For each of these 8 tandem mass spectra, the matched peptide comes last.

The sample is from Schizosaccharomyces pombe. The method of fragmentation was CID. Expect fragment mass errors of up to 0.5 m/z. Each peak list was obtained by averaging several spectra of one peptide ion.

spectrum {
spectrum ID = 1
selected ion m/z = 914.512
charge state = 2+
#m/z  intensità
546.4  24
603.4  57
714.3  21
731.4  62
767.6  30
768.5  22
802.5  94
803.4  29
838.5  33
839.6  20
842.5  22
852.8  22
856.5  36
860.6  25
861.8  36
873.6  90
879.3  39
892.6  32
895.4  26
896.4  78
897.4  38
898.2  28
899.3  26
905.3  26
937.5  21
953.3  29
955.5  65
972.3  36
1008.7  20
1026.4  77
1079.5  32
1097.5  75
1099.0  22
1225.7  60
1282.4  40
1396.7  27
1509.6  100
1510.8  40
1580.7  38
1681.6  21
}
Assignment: AVSGLISEVVAAQGNIATK
Confidence: 99%
PTMs: none
Molecular formula: C79H138N22O27
Organism: Schizosaccharomyces pombe
Peak identities:
546.4 y5
603.4 y6
714.3 y7-NH3
731.4 y7
802.5 y8
803.4 y8 13C
838.5 b9-H2O
839.6 b9-H2O 13C
856.5 b9
873.6 y9
879.3 y18 2+
905.3 p-H2O 2+
937.5 b10-H2O
955.5 b10
972.3 y10
1008.7 b11-H2O
1026.4 b11
1079.5 b12-H2O
1097.5 b12
1225.7 b13
1396.7 b15
1509.6 b16
1580.7 b17

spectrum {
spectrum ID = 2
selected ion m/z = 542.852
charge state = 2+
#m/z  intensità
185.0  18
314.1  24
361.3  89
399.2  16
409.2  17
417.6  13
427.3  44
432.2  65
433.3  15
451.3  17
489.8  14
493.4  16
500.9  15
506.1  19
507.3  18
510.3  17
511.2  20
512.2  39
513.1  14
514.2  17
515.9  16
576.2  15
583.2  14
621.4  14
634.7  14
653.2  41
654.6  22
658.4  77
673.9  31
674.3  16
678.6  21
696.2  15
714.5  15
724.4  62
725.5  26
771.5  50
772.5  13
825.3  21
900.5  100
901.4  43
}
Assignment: AIEILIATLK
Confidence: 99%
PTMs: none
Molecular formula: C51H93N11O14
Organism: Schizosaccharomyces pombe
Peak identities:
185.0 b2
314.1 b3
361.3 y3
399.2 a4
409.2 b4-H2O
427.3 b4
432.2 y4
433.3 y4 13C
658.4 y6
724.4 b7
725.5 b7 13C
771.5 y7
772.5 y7 13C
825.3 b8
900.5 y8
901.4 y8 13C

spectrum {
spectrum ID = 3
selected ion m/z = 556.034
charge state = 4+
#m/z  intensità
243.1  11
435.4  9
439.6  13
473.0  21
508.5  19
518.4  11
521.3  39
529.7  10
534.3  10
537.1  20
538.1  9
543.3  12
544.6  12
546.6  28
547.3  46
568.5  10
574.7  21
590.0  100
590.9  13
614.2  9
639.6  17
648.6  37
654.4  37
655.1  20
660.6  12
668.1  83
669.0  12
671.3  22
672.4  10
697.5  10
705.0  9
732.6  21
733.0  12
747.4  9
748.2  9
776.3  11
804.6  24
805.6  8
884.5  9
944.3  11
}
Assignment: IEEELGSEGVYAGAHAGKYIK
Confidence: 99%
PTMs: none
Molecular formula: C99H153N25O33
Organism: Schizosaccharomyces pombe
Peak identities:
243.1 b2 or y2-NH3
508.5 y10 2+
534.3 y4-NH3
590.0 y11 2+
614.2 b5
639.6 y12 2+ or b12 2+
668.1 y13 2+ or b13 2+
671.3 b6
672.4 b6 13C
732.6 y14 2+
776.3 y15 2+
804.6 y16 2+
944.3 b9 or y9

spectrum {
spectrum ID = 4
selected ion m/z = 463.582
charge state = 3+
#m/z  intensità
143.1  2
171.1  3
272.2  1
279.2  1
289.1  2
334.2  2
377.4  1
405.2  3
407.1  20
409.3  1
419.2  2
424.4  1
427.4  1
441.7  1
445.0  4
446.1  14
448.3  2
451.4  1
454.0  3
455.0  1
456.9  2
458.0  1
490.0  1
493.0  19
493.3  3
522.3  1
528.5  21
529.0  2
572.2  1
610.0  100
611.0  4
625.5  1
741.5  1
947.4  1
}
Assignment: GLYAFDSILHPR
Confidence: 99%
PTMs: none
Molecular formula: C65H97N17O17
Organism: Schizosaccharomyces pombe
Peak identities:
143.1 a2
171.1 b2
405.2 b4
407.1 y10 3+
419.2 y7 2+
493.0 y8 2+
528.5 y9 2+
610.0 y10 2+

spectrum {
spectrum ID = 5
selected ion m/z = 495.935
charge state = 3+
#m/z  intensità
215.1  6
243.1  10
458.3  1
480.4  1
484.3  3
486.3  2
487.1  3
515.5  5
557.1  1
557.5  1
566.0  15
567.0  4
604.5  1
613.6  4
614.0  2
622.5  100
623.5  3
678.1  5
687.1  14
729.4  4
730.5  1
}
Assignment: IEITNSVGHLSSTK
Confidence: 90%
PTMs: none
Molecular formula: C63H108N18O23
Organism: Schizosaccharomyces pombe
Peak identities:
215.1 a2
243.1 b2
515.5 y10 2+
566.0 y11 2+
622.5 y12 2+
687.1 y13 2+
729.4 y7
730.5 y7 13C

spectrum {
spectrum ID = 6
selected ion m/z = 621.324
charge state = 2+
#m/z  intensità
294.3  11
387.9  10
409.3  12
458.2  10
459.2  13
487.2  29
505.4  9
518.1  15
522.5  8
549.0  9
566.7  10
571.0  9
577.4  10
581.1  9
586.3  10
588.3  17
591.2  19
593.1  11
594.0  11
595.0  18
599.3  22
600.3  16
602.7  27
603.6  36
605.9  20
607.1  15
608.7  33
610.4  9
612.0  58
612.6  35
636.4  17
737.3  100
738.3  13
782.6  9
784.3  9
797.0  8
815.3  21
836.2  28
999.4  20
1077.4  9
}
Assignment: ELYVTNIDFK
Confidence: 99%
PTMs: none
Molecular formula: C58H88N12O18
Organism: Schizosaccharomyces pombe
Peak identities:
294.3 y2
409.3 y3
487.2 b4-H2O
522.5 y4
588.3 b5-H2O
612.0 p-H2O 2+
636.4 y5
737.3 y6
738.3 y6 13C
815.3 b7-H2O
836.2 y7
999.4 y8
1077.4 b9-H2O

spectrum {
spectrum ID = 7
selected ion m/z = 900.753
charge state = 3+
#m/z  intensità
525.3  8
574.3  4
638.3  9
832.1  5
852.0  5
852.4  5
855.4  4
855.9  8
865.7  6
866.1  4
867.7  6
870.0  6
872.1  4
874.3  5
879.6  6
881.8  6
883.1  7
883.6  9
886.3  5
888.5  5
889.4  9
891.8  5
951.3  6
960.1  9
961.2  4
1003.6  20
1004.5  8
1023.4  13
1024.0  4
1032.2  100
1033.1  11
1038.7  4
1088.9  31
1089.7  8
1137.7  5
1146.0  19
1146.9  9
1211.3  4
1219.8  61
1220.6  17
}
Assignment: DM(ox)FDIGSESSTLLLHDASSQFIDR
Confidence: 90%
PTMs: oxidation on M2
Molecular formula: C115H178N30O43S
Organism: Schizosaccharomyces pombe
Peak identities:
525.3 b4
638.3 b5
832.1 b15 2+
852.0 y15 2+
852.4 y7
889.4 b16 2+
960.1 y17 2+
1003.6 y18 2+
1023.4 y19-H2O 2+ or y19-NH3 2+
1032.2 y19 2+
1088.9 y20 2+
1146.0 y21 2+
1219.8 y22 2+

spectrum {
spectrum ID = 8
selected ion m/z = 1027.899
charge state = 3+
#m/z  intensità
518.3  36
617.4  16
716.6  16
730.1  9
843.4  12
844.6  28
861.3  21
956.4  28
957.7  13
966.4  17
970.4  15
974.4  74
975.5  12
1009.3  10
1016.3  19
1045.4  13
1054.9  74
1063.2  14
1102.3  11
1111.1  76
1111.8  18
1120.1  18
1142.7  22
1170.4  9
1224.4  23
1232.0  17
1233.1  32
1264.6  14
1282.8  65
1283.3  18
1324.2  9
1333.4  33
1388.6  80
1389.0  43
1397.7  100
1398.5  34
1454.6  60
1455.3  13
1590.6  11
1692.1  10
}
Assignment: AFSEALEIIPVTLAENAGLNAIQVVTELR
Confidence: 90%
PTMs: none
Molecular formula: C138H229N35O44
Organism: Schizosaccharomyces pombe
Peak identities:
518.3 y4
617.4 y5
716.6 y6
843.4 b8-H2O
844.6 y7
861.3 b8
956.4 y18 2+ or b9-H2O
957.7 y8
970.4 b19 2+
974.4 b9
975.5 b9 13C
1054.9 y20 2+
1063.2 b21 2+
1102.3 y21-H2O 2+
1111.1 y21 2+
1120.1 b22 2+
1142.7 y10
1224.4 b24-H2O 2+
1232.0 y23 2+
1233.1 b24 2+
1282.8 b25 2+
1324.2 y25 2+ or b26-H2O 2+
1333.4 b26 2+
1389.0 y26 2+
1397.7 b27 2+
1454.6 b28 2+